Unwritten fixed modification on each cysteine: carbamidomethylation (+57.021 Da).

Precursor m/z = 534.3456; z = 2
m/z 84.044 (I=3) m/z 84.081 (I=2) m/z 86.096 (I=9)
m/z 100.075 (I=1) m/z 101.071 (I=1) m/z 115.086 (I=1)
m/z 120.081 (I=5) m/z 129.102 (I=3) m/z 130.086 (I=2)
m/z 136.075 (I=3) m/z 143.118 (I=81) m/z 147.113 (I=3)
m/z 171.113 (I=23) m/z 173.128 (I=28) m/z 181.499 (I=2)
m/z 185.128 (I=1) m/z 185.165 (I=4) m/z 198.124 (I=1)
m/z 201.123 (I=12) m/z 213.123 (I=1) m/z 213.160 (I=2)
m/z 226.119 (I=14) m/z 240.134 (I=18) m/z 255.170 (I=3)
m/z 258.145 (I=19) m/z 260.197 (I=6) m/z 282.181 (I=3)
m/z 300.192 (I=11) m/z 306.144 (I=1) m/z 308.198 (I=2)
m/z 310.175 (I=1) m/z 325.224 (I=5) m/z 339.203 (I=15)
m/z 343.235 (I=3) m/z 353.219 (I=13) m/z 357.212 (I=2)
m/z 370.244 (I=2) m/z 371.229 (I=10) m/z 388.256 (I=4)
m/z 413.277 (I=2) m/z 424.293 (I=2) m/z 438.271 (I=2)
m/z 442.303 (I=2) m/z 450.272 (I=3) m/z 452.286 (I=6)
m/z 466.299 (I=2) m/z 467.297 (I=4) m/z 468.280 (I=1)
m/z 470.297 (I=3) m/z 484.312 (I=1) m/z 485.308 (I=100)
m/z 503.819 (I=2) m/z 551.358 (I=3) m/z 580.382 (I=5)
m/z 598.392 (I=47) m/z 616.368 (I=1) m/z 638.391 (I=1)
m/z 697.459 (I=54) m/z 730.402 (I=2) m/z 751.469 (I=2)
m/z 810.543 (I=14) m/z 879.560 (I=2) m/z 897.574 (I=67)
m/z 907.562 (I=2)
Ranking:
#1 AVSLVLPQLK (confidence 99%)
PTMs: none
Formula: C50H90N12O13
Error: +1.5 ppm
Share of listed intensity explained: 92%
Cleavages seen: 8 of 9
Order not fixed by the main ion series: A1-V2
Fragment matches: y1 147.11, y2 260.20, y3 388.26, y4 485.31, y5 598.39, y6 697.46, y7 810.54, y8 897.57, b2 171.11, b3 258.15, b4 371.23, b5 470.30, y1-H2O 129.10, y1-NH3 130.09, y3-H2O 370.24, y4-H2O 467.30, y4-NH3 468.28, y8-H2O 879.56, b3-H2O 240.13, b4-H2O 353.22, b5-H2O 452.29, a2 143.12, a4 343.24, a5 442.30, internal SL-CO 173.13, internal LV-CO 185.17, internal PQ-CO 198.12, internal SL 201.12, internal LV 213.16, internal PQ 226.12, internal VSL-H2O 282.18, internal VSL 300.19, internal LPQ 339.20, internal SLVL 413.28, internal VLPQ 438.27, immonium Q-NH3 84.04, immonium K-NH3 84.08, immonium L/I 86.10, immonium Q 101.07

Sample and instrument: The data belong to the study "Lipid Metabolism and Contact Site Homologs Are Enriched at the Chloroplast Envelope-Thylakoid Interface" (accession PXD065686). Species: Lathyrus oleraceus. The study asks how lipids move from the chloroplast envelope to the thylakoid membrane, testing for direct membrane contacts. Pea chloroplast membranes were split into inner envelope and thylakoid fractions and then separated on continuous sucrose gradients. Serial gradient fractions were profiled by proteomics to find proteins enriched in an intermediate-density membrane population. The sample: material: chloroplast membrane fraction; extract: sucrose gradient membrane fraction, in-gel tryptic digest. Protein digestion was performed with trypsin. The measurements were made on Orbitrap Eclipse.